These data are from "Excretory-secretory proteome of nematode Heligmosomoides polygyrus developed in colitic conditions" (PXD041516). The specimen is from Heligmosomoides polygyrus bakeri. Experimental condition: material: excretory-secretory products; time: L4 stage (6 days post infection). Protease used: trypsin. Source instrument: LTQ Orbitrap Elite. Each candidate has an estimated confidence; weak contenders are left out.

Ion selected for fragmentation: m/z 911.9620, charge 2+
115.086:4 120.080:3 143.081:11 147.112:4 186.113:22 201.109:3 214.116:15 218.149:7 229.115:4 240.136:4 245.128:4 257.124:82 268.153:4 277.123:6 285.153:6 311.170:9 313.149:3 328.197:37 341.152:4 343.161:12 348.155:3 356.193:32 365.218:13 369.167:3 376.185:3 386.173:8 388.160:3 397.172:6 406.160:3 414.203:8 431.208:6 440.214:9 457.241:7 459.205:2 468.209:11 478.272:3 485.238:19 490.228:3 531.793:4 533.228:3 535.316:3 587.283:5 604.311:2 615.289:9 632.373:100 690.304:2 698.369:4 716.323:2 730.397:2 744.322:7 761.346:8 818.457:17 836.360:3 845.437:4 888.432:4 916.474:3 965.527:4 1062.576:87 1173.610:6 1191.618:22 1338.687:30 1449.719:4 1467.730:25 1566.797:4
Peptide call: AANVEFEPFWPGLFAK
Assignment confidence: near certain
Modifications: none
Mass error: +0.2 ppm
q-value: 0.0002
Protein match: Large ribosomal subunit protein P1 (HPBE_LOCUS16805, A0A183G5C8)
Residues: 182-197
Residues whose order the peaks leave open: P11-L13
Peak labels: 115.086 is a2 | 120.080 is immonium F | 143.081 is b2 | 147.112 is y1 | 218.149 is y2 | 245.128 is PF internal | 257.124 is b3 | 285.153 is ANV internal | 328.197 is a4 | 343.161 is NVE internal | 356.193 is b4 | 365.218 is y3 | 376.185 is VEF internal | 406.160 is EFE internal | 431.208 is PFW internal | 457.241 is a5 | 468.209 is b5-NH3 | 485.238 is b5 | 490.228 is NVEF internal | 531.793 is y9++ | 632.373 is y6 | 698.369 is PFWPGL internal | 744.322 is b7-NH3 | 761.346 is b7 | 818.457 is y7 | 965.527 is y8 | 1062.576 is y9 | 1173.610 is y10-H2O | 1191.618 is y10 | 1338.687 is y11 | 1449.719 is y12-H2O | 1467.730 is y12 | 1566.797 is y13